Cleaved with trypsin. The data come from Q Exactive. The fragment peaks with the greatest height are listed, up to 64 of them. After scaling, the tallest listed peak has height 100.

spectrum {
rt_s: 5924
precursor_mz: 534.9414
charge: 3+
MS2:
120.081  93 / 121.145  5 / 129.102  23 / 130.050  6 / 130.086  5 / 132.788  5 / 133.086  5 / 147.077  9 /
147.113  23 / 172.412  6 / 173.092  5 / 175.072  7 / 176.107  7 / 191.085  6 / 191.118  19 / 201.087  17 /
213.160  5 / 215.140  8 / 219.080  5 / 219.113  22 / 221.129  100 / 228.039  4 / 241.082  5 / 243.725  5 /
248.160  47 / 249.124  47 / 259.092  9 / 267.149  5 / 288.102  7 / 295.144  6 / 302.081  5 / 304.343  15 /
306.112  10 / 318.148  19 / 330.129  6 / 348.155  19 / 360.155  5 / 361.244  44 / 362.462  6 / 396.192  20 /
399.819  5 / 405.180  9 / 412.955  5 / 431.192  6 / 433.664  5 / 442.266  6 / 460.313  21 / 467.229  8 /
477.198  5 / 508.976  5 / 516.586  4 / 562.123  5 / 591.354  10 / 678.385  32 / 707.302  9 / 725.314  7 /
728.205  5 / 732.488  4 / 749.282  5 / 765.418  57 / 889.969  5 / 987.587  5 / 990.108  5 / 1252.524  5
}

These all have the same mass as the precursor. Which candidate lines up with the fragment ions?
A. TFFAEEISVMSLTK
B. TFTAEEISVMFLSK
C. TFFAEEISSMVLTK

Answer C: TFFAEEISSMVLTK. How many b and y ions match? 9 for A, 2 for B and 11 for C.

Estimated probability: 99%
Fragment assignments: 147.113 -> y1 | 248.160 -> y2 | 361.244 -> y3 | 460.313 -> y4 | 591.354 -> y5 | 678.385 -> y6 | 765.418 -> y7 | 249.124 -> b2 | 396.192 -> b3 | 467.229 -> b4 | 725.314 -> b6 | 129.102 -> y1-H2O | 130.086 -> y1-NH3 | 707.302 -> b6-H2O | 221.129 -> a2 | 147.077 -> int. SS-CO | 173.092 -> int. AE-CO | 175.072 -> int. SS | 191.085 -> int. SM-CO | 191.118 -> int. FA-CO | 201.087 -> int. AE | 213.160 -> int. VL | 215.140 -> int. LT | 219.080 -> int. SM | 219.113 -> int. FA | 241.082 -> int. EE-H2O | 259.092 -> int. EE | 267.149 -> int. FF-CO | 288.102 -> int. SSM-H2O | 295.144 -> int. FF | 306.112 -> int. SSM | 318.148 -> int. SMV | 330.129 -> int. AEE | 348.155 -> int. FAE | 405.180 -> int. SSMV | 477.198 -> int. FAEE | 120.081 -> imm F